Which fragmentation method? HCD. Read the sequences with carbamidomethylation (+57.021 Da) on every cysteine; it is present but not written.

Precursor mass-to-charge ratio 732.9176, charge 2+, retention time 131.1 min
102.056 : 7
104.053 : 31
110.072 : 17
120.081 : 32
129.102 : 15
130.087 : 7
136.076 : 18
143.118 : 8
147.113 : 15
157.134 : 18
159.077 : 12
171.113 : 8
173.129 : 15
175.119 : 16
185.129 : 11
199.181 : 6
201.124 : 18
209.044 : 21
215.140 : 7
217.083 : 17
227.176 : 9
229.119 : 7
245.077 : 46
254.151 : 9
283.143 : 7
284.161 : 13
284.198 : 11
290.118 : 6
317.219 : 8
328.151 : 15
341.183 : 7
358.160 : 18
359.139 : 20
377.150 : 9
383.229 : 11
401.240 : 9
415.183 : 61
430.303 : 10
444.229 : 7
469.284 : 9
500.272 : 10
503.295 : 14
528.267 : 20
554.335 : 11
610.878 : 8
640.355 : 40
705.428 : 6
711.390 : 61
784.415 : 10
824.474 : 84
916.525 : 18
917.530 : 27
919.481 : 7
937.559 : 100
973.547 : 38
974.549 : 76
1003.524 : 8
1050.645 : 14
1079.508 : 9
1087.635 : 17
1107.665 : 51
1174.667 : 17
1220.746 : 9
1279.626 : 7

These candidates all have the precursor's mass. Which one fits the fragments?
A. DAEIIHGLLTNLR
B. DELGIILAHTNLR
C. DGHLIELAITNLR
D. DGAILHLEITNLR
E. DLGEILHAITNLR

(B)

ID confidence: 99%
What each peak is: immonium E 102.056; immonium H 110.072; internal LG-CO 143.118; internal LA-CO 157.134; internal LG 171.113; y1+ 175.119; internal LA 185.129; internal II-CO 199.181; a2+ 217.083; internal II 227.176; b2+ 245.077; internal LGI 284.198; b3+ 358.160; b4+ 415.183; y8++ 469.284; a5+ 500.272; y4+ 503.295; b5+ 528.267; y10++ 554.335; y11++ 610.878; y5+ 640.355; y6+ 711.390; y7+ 824.474; y8+ 937.559; y9+ 1050.645; y10+ 1107.665; y11+ 1220.746